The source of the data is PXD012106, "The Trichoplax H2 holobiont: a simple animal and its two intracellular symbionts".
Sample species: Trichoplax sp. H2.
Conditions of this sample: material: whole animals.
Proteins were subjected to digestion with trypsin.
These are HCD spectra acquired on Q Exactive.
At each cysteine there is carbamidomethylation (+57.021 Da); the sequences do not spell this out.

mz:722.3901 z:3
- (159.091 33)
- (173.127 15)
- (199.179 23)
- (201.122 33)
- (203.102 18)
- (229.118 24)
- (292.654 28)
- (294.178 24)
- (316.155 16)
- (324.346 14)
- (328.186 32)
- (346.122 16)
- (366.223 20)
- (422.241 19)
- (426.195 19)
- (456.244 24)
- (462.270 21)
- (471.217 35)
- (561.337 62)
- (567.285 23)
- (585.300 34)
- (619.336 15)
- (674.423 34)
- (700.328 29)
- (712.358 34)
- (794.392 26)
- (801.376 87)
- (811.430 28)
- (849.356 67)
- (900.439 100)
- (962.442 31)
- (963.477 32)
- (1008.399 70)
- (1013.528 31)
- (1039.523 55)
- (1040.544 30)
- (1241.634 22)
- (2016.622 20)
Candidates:
* QDNLIQVLDILVTDYQFK (firm)
Calculated mass: 2164.1416 Da
Precursor error: +3.2 ppm
Cleavages seen: 12 of 17
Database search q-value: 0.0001
Protein match: Non-specific protein-tyrosine kinase (TRIADDRAFT_60255, B3S7Q6)
Observed mass: 2164.148 Da
Residues whose order the peaks leave open: Q1-L4, I5-Q6, F17-K18
Peaks accounted for:
- (159.091 33) <none>
- (173.127 15) <internal VT-CO>
- (199.179 23) <none>
- (201.122 33) <internal VT>
- (203.102 18) <none>
- (229.118 24) <internal LD>
- (292.654 28) <none>
- (294.178 24) <y2>
- (316.155 16) <none>
- (324.346 14) <none>
- (328.186 32) <internal VLD>
- (346.122 16) <none>
- (366.223 20) <none>
- (422.241 19) <y3>
- (426.195 19) <none>
- (456.244 24) <internal DNLI>
- (462.270 21) <none>
- (471.217 35) <b4>
- (561.337 62) <none>
- (567.285 23) <none>
- (585.300 34) <y4>
- (619.336 15) <none>
- (674.423 34) <none>
- (700.328 29) <y5>
- (712.358 34) <b6>
- (794.392 26) <b7-NH3>
- (801.376 87) <y6>
- (811.430 28) <b7>
- (849.356 67) <none>
- (900.439 100) <y7>
- (962.442 31) <none>
- (963.477 32) <none>
- (1008.399 70) <none>
- (1013.528 31) <y8>
- (1039.523 55) <b9>
- (1040.544 30) <none>
- (1241.634 22) <y10>
- (2016.622 20) <none>